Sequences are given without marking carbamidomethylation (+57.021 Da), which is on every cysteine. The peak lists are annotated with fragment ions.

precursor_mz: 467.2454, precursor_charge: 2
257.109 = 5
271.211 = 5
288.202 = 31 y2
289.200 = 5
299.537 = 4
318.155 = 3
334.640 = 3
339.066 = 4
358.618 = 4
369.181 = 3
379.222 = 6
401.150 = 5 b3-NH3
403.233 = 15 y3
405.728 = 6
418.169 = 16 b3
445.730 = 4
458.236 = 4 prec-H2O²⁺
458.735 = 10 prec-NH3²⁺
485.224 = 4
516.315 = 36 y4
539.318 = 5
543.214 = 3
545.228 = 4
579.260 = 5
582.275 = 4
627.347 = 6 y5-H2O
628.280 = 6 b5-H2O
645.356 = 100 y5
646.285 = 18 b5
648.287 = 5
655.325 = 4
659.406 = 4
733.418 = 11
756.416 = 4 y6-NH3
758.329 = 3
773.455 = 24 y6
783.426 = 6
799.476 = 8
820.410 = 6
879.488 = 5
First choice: CKELDLR
Match probability: 99%
Elemental formula: C38H68N12O13S | Mass error: +1.4 ppm | Explained intensity: 68% | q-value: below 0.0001 | Protein's organism: Flavobacterium johnsoniae | Measured neutral mass: 932.476 Da

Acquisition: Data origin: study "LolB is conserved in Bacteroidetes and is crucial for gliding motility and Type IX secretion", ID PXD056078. The sample derives from Flavobacterium johnsoniae. The proteins were cleaved with trypsin. Instrument used: timsTOF Pro.